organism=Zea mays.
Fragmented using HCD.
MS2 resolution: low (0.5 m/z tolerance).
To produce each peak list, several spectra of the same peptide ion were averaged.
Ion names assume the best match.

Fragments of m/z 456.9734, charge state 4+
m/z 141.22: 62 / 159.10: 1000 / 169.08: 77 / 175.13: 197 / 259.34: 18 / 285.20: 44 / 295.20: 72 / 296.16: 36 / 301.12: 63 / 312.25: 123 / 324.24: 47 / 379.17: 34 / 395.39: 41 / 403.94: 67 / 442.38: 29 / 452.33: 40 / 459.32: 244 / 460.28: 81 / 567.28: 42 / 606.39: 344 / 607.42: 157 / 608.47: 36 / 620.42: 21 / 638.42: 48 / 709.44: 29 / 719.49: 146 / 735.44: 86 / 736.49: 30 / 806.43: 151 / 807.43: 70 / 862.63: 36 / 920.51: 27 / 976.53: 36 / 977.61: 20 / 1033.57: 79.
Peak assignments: 175.13 y1 | 312.25 y2 | 459.32 y3 | 606.39 y4 | 719.49 y5 | 976.53 y8 | 1033.57 y9 | 301.12 b3 | 295.20 y2-NH3 | 159.10 Imm-W | 460.28 y3 M+1 | 607.42 y4 M+1 | 977.61 y8 M+1
Interpretation: GGWPAWHGDAALFFHR, probability 0.99
Modified residues: none | Molecular formula: C88H113N25O19 | Theoretical neutral mass: 1823.8645 Da | Intensity explained: 71% | Backbone bonds with an ion: 8 of 15 | Stretches of unproven order: G1-W3, P4-H7, D9-A11